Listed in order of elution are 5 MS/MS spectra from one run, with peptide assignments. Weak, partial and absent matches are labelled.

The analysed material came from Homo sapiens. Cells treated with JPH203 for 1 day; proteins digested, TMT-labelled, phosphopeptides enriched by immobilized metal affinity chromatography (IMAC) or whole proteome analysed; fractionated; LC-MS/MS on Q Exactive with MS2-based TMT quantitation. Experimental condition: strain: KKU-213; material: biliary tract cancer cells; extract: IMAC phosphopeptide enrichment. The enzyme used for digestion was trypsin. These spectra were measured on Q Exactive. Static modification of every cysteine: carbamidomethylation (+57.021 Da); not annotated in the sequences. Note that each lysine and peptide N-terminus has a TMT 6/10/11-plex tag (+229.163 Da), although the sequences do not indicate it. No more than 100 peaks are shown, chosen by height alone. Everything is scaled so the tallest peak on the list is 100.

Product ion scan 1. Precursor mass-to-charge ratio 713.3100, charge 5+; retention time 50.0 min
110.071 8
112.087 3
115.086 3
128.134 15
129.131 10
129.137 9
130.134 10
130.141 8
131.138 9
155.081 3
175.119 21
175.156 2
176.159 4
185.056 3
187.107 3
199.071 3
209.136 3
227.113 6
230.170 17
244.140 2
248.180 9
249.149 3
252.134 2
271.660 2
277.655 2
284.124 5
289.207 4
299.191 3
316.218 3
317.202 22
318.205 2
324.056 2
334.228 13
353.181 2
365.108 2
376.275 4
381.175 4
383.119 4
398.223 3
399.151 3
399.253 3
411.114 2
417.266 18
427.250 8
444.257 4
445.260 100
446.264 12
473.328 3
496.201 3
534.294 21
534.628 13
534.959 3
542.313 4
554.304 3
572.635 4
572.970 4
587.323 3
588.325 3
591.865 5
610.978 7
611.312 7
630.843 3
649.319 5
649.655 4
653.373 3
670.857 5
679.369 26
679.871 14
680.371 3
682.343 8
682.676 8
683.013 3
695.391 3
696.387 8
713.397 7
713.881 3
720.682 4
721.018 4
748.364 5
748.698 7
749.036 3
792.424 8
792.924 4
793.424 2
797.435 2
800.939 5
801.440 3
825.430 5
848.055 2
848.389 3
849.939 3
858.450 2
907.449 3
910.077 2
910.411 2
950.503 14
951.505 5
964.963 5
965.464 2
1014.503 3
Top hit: SQPPGEDS(+79.97)DT(+79.97)DVDDDSRPPGRPAEVHLER
Confidence in the match: secure, 98%
Lower-ranked matches: none
Chemical formula: C137[13C]4H223N42[15N]O61P2
Theoretical neutral mass: 3561.5249 Da
Assignments: y1 175.119; y4 554.304; y4++ 277.655; y5 653.373; y8 950.503; y11++ 630.843; y12++ 679.369; y14++ 800.939; y14+++ 534.294; y15++ 858.450; y15+++ 572.635; y16+++ 610.978; y17+++ 649.319; y18+++ 682.343; y19+++ 720.682; b1 317.202; b2 445.260; b3 542.313; b5 696.387; b6 825.430; y12-NH3++ 670.857; y14-NH3++ 792.424; y15-NH3++ 849.939; y16-NH3++ 907.449; y17-NH3++ 964.963; y18-NH3++ 1014.503; b2-H2O 427.250; a1 289.207; a2 417.266; a6 797.435; internal PG 155.081; internal SR 244.140; internal PPG 252.134; internal PGE 284.124; internal PPGE 381.175; internal PGED 399.151; internal PPGED 496.201; imm(H) 110.071; imm(R-NH3) 112.087; whole tag 230.170; reporter ion 128.134; reporter ion 129.131; reporter ion 129.137; reporter ion 130.134; reporter ion 130.141; reporter ion 131.138; b1 iso1 318.205; b2 iso1 446.264; y14+++ iso1 534.628; y14+++ iso2 534.959; y15+++ iso1 572.970; y16+++ iso1 611.312; y17+++ iso1 649.655; y12++ iso1 679.871; y12++ iso2 680.371; y18+++ iso1 682.676; y18+++ iso2 683.013; y19+++ iso1 721.018; y14-NH3++ iso1 792.924; y14-NH3++ iso2 793.424; y14++ iso1 801.440; y8 iso1 951.505; y17-NH3++ iso1 965.464

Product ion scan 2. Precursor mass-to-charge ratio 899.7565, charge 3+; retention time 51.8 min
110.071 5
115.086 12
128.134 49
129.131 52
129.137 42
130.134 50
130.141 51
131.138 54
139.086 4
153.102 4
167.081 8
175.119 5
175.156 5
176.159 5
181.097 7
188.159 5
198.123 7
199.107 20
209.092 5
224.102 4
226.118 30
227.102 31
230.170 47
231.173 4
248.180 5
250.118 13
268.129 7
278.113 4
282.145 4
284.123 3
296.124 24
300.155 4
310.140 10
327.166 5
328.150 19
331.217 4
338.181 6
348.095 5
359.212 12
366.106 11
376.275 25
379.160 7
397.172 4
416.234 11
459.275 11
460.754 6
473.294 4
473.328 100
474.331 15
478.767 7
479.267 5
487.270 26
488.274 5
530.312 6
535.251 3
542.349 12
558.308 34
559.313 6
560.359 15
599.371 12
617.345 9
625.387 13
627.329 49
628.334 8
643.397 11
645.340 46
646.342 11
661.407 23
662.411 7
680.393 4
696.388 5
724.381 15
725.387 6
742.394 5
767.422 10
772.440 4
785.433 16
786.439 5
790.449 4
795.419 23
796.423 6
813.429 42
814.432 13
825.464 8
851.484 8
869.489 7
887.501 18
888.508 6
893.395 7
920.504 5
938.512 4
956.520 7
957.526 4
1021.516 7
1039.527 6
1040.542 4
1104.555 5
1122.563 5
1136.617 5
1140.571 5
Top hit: EGAASPAPETPQPT(+79.97)S(+79.97)PETSPK
Confidence in the match: probable, 90%
Lower-ranked matches: EGAASPAPET(+79.97)PQPTS(+79.97)PETSPK, outside chance, 10%
Chemical formula: C104[13C]8H181N25[15N]2O45P2
Theoretical neutral mass: 2696.2389 Da
Assignments, assuming the first: y1 376.275; y2 473.328; y3 560.359; y4 661.407; y5 790.449; y6 887.501; b1 359.212; b2 416.234; b3 487.270; b4 558.308; b5 645.340; b6 742.394; b7 813.429; b9 1039.527; b10 1140.571; y3-H2O 542.349; y4-H2O 643.397; y5-H2O 772.440; y6-H2O 869.489; y7-H3PO4 956.520; y7-H3PO4++ 478.767; b5-H2O 627.329; b6-H2O 724.381; b7-H2O 795.419; b9-H2O 1021.516; b10-H2O 1122.563; a1 331.217; a3 459.275; a4 530.312; a5 617.345; a7 785.433; internal TP-H2O 181.097; internal PQ-CO 198.123; internal TP 199.107; internal PE-H2O 209.092; internal PQ 226.118; internal PE 227.102; internal PET-H2O 310.140; internal TPQ 327.166; internal PET 328.150; whole tag 230.170; reporter ion 128.134; reporter ion 129.131; reporter ion 129.137; reporter ion 130.134; reporter ion 130.141; reporter ion 131.138; whole tag iso1 231.173; y2 iso1 474.331; y7-H3PO4++ iso1 479.267; b3 iso1 488.274; b4 iso1 559.313; b5-H2O iso1 628.334; b5 iso1 646.342; y4 iso1 662.411; b6-H2O iso1 725.387; a7 iso1 786.439; b7-H2O iso1 796.423; b7 iso1 814.432; y6 iso1 888.508; y7-H3PO4 iso1 957.526

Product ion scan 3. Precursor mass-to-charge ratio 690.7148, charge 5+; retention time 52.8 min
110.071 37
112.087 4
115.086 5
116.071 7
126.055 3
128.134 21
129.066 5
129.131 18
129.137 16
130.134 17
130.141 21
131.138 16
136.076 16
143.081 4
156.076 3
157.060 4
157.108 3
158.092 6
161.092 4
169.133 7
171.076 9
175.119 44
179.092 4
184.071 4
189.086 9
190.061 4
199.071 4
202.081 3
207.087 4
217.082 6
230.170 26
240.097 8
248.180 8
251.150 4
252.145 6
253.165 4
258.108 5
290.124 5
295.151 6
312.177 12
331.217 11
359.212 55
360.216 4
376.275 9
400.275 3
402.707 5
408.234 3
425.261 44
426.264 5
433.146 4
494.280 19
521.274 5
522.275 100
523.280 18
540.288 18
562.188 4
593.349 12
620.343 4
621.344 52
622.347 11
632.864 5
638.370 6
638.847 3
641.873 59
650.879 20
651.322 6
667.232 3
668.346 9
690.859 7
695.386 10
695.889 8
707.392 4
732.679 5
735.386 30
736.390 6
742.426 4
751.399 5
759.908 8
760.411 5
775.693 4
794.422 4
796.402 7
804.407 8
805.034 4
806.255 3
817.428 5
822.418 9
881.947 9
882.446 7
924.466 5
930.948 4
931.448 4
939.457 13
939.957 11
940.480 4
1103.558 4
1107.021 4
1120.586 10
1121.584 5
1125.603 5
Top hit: EYVNSTSEES(+79.97)HDEDEIRPVQQQDLHR
Confidence in the match: uncertain, 50%
Lower-ranked matches: EYVNSTS(+79.97)EESHDEDEIRPVQQQDLHR, outside chance, 25%; EYVNST(+79.97)SEESHDEDEIRPVQQQDLHR, outside chance, 15%
Assignments, assuming the first: y1 175.119; y2 312.177; y3 425.261; y4 540.288; y5 668.346; y6 796.402; y7 924.466; y9 1120.586; y10++ 638.847; y11++ 695.386; y12++ 759.908; y13++ 817.428; y14++ 881.947; y15++ 939.457; b1 359.212; b2 522.275; b3 621.344; b4 735.386; b5 822.418; y1-H2O 157.108; y1-NH3 158.092; y2-NH3 295.151; y3-NH3 408.234; y5-NH3 651.322; y9-NH3 1103.558; y12-NH3++ 751.399; y15-NH3++ 930.948; y18-H3PO4++ 1107.021; b5-H2O 804.407; a1 331.217; a2 494.280; a3 593.349; a4 707.392; a5 794.422; internal ST-CO 161.092; internal ST-H2O 171.076; internal NS-H2O 184.071; internal ST 189.086; internal SE-H2O 199.071; internal NS 202.081; internal SE 217.082; internal LH 251.150; imm(H) 110.071; imm(R-NH3) 112.087; imm(Y) 136.076; whole tag 230.170; reporter ion 128.134; reporter ion 129.131; reporter ion 129.137; reporter ion 130.134; reporter ion 130.141; reporter ion 131.138; b1 iso1 360.216; y3 iso1 426.264; b2 iso1 523.280; b3 iso1 622.347; y11++ iso1 695.889; b4 iso1 736.390; y12++ iso1 760.411; y14++ iso1 882.446; y15-NH3++ iso1 931.448; y15++ iso1 939.957; y9 iso1 1121.584

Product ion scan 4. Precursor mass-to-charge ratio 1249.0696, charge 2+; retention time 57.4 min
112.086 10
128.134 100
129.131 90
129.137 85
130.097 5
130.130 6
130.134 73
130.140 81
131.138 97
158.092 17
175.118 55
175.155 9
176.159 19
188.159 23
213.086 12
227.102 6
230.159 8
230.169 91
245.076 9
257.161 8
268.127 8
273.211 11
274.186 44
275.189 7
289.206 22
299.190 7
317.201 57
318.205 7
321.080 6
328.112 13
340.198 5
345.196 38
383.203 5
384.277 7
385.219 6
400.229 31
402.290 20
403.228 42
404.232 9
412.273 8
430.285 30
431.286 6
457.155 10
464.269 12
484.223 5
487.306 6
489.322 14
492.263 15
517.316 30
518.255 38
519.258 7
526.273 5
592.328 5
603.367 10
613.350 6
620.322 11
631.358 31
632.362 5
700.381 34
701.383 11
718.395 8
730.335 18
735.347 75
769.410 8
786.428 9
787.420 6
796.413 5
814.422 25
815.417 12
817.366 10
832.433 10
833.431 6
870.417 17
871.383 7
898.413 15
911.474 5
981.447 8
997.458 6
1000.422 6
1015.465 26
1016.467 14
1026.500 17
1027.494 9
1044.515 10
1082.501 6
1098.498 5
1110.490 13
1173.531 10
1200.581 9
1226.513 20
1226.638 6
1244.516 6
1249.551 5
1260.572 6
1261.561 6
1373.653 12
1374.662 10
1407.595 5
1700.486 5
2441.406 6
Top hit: SLSNS(+79.97)NPDISGTPTSPDDEVR
Confidence in the match: favoured, 70%
Lower-ranked matches: SLSNSNPDIS(+79.97)GTPTSPDDEVR, outside chance, 20%; SLSNSNPDISGT(+79.97)PTSPDDEVR, outside chance, 10%
Assignments, assuming the first: y1 175.118; y2 274.186; y3 403.228; y4 518.255; y6 730.335; y7 817.366; y9 1015.465; y11 1173.531; y12 1260.572; y13 1373.653; b1 317.201; b2 430.285; b3 517.316; b4 631.358; y1-NH3 158.092; y2-NH3 257.161; y3-H2O 385.219; y9-H2O 997.458; y10-H2O 1098.498; b2-H2O 412.273; b4-H2O 613.350; b5-H3PO4 700.381; b6-H3PO4 814.422; b7-H3PO4 911.474; b8-H3PO4 1026.500; a1 289.206; a2 402.290; a3 489.322; a4 603.367; internal PD 213.086; internal DE 245.076; internal PDD 328.112; internal PDDE 457.155; imm(R-NH3) 112.086; whole tag 230.169; reporter ion 128.134; reporter ion 129.131; reporter ion 129.137; reporter ion 130.130; reporter ion 130.134; reporter ion 130.140; reporter ion 131.138; y2 iso1 275.189; b1 iso1 318.205; y3 iso1 404.232; b2 iso1 431.286; y4 iso1 519.258; b4 iso1 632.362; b5-H3PO4 iso1 701.383; y9 iso1 1016.467; b8-H3PO4 iso1 1027.494; y13 iso1 1374.662

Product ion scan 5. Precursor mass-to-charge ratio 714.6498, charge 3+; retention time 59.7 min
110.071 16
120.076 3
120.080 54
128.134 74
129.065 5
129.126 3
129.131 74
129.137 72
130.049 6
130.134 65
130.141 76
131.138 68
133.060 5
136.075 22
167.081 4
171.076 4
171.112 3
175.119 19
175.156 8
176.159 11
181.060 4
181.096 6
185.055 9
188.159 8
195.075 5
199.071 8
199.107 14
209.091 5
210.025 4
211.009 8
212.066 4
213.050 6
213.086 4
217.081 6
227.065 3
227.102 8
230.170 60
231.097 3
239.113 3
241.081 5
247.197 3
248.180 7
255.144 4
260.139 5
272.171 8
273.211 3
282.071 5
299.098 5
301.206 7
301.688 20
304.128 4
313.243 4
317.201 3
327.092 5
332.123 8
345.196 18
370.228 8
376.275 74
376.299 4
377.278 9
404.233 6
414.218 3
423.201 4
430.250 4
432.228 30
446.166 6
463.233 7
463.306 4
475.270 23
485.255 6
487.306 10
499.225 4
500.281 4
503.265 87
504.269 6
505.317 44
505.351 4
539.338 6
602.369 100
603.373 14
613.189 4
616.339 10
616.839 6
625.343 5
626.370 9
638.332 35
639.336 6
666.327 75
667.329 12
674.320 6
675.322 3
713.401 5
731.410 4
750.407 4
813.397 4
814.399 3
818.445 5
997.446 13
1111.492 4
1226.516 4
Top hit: DSAYFS(+79.97)DNDSEPEK
Confidence in the match: secure, 99%
Lower-ranked matches: none
Chemical formula: C83[13C]8H135N18[15N]2O37P
Theoretical neutral mass: 2140.9244 Da
Assignments: y1 376.275; y2 505.317; y3 602.369; y3++ 301.688; y4 731.410; y5 818.445; b1 345.196; b2 432.228; b3 503.265; b4 666.327; b5 813.397; y2-H2O 487.306; y4-H2O 713.401; b2-H2O 414.218; b3-H2O 485.255; b7-H3PO4 997.446; b8-H3PO4 1111.492; b9-H3PO4 1226.516; a1 317.201; a2 404.233; a3 475.270; a4 638.332; internal SE-H2O 199.071; internal EP-CO 199.107; internal EP-H2O 209.091; internal SE 217.081; internal EP 227.102; imm(F) 120.080; imm(Y) 136.075; whole tag 230.170; reporter ion 128.134; reporter ion 129.126; reporter ion 129.131; reporter ion 129.137; reporter ion 130.134; reporter ion 130.141; reporter ion 131.138; y1 iso1 377.278; b3 iso1 504.269; y3 iso1 603.373; a4 iso1 639.336; b4 iso1 667.329; b5 iso1 814.399